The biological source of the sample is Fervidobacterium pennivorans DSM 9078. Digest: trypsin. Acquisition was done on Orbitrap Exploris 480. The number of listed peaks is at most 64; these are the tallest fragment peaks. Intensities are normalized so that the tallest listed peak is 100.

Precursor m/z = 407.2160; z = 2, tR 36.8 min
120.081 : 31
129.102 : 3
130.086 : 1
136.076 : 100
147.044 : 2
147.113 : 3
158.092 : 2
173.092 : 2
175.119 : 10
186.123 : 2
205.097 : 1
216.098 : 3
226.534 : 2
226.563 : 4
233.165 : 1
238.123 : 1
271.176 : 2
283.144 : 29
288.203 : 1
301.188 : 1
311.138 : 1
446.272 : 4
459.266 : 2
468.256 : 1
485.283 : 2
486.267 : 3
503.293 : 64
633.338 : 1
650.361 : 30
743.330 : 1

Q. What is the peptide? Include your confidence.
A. YFGGTLR, probability 0.99

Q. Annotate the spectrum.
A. 120.081 -> F immonium, 136.076 -> Y immonium, 158.092 -> y1-NH3+, 175.119 -> y1+, 205.097 -> FG internal, 216.098 -> GGT internal, 271.176 -> y2-NH3+, 283.144 -> a2+, 288.203 -> y2+, 311.138 -> b2+, 446.272 -> y4+, 485.283 -> y5-H2O+, 486.267 -> y5-NH3+, 503.293 -> y5+, 633.338 -> y6-NH3+, 650.361 -> y6+